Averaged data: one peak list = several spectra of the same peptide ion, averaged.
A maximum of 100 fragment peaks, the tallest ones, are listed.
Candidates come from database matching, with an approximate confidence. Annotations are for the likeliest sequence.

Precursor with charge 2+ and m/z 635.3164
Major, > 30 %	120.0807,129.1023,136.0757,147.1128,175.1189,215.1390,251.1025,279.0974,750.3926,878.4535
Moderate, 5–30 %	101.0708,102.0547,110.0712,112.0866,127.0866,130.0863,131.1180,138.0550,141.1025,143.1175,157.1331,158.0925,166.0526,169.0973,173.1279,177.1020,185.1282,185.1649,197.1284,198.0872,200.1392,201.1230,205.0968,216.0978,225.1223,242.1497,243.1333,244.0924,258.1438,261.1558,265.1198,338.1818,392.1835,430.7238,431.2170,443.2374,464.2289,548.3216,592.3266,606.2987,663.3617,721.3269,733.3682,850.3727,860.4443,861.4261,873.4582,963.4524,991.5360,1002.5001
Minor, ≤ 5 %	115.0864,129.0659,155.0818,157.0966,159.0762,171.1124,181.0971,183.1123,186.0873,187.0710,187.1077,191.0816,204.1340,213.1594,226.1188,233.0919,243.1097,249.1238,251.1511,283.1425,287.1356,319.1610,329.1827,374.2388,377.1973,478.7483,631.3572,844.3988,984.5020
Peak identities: {"a2": 251.1025, "y1": 175.1189, "y7": 750.3926, "b2": 279.0974, "immonium Y": 136.0757, "y8": 878.4535, "y4": 464.2289, "y6": 663.3617, "y8-17": 861.4261, "y9": 991.5360, "y5": 592.3266, "immonium Q": 101.0708, "y8-17^2": 431.2170, "internal LQ": 242.1497, "y1-17": 158.0925, "internal QS": 216.0978, "immonium R-17": 112.0866, "y7-17": 733.3682, "y8-18^2": 430.7238, "y8-18": 860.4443, "internal QS-18": 198.0872, "b3": 392.1835, "internal AK": 200.1392, "y3": 377.1973, "internal SA": 159.0762, "internal LQS": 329.1827, "internal QSA": 287.1356}
Proposed sequence: DYLQSAKSAMR, near certain
PTMs: none | Cleavages seen: 8 of 10 | Source protein: D-tagatose-1,6-bisphosphate aldolase subunit GatY (gatY, P0C8J6) | Position in protein: 258-268 | Protein's organism: Escherichia coli | Order not shown by the fragments: D1-Y2, A9-M10

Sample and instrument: Sample organism: Escherichia coli. Fragmentation was done with HCD.